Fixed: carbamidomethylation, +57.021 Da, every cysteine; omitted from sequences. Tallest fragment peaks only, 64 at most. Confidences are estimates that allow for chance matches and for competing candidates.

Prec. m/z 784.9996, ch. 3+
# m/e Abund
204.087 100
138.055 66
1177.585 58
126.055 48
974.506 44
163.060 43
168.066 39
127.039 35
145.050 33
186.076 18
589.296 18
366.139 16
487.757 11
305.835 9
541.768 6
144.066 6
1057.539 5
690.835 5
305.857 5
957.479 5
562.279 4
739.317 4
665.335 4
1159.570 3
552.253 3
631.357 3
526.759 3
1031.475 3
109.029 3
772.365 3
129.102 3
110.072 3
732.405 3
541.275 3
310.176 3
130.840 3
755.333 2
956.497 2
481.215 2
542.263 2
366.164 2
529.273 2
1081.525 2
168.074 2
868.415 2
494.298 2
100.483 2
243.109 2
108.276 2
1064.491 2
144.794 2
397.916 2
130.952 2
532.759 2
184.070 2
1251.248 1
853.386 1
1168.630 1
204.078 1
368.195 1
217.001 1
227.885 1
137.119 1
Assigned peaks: 310.176 (y(2)); 494.298 (y(4)); 631.357 (y(5)); 732.405 (y(6)); 243.109 (b(2)); 481.215 (b(4)); 552.253 (b(5)); 665.335 (b(6)); 129.102 (y(1)-H2O); 138.055 (ox HexNAc fragment); 144.066 (ox HexNAc fragment); 168.066 (ox HexNAc-2H2O); 186.076 (ox HexNAc-H2O); 204.087 (ox HexNAc); 366.139 (ox HexHexNAc); 487.757 (Y0 2+); 589.296 (Y1 2+); 690.835 (Y2 2+); 974.506 (Y0); 1177.585 (Y1); 110.072 (Imm-H)
Assignment: N(+1378.48)QTHAIYK
ID confidence: 0.90
Intensity explained: 61%
Protein's organism: Homo sapiens

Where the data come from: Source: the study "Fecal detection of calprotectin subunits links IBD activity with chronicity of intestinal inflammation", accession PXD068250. Sample: Homo sapiens. The protease used was trypsin. MS/MS on Orbitrap Eclipse, fragmentation by HCD.